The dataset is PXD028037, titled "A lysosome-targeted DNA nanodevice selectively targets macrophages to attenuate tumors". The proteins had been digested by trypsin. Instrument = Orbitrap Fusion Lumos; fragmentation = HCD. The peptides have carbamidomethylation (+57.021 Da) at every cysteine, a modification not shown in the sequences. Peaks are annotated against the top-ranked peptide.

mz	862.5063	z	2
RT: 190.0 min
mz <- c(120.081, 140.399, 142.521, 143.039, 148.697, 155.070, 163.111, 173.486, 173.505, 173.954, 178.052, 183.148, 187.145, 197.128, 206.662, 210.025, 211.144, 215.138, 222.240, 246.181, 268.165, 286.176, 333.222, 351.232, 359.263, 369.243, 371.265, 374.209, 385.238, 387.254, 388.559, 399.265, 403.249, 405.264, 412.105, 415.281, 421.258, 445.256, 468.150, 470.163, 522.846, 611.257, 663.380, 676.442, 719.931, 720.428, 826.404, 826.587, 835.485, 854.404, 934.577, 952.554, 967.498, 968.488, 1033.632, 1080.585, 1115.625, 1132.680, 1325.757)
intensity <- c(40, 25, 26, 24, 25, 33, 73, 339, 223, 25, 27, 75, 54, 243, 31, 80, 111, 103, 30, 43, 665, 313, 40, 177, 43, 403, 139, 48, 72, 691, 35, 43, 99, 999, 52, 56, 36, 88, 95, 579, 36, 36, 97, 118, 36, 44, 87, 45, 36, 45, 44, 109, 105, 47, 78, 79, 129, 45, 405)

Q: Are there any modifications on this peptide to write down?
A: The answer is no.

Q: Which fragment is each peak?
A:
246.181: y2
359.263: y3
676.442: y6
403.249: y7++
952.554: y8
1115.625: y9
1325.757: y11
663.380: y11++
719.931: y12++
215.138: b2
286.176: b3
399.265: b4
197.128: b2-H2O
268.165: b3-H2O
187.145: a2
371.265: a4
374.209: internal-PLY
120.081: F immonium
720.428: y12++ 13C

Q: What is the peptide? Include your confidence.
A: ITALPLYFEGFLLVK
Match confidence: 0.99

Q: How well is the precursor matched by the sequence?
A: Theoretical m/z = 862.5053, thus error = +1.2 ppm.

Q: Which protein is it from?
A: Signal-transducing adaptor protein 1 (Stap1, Q9JM90), residues 21 to 35.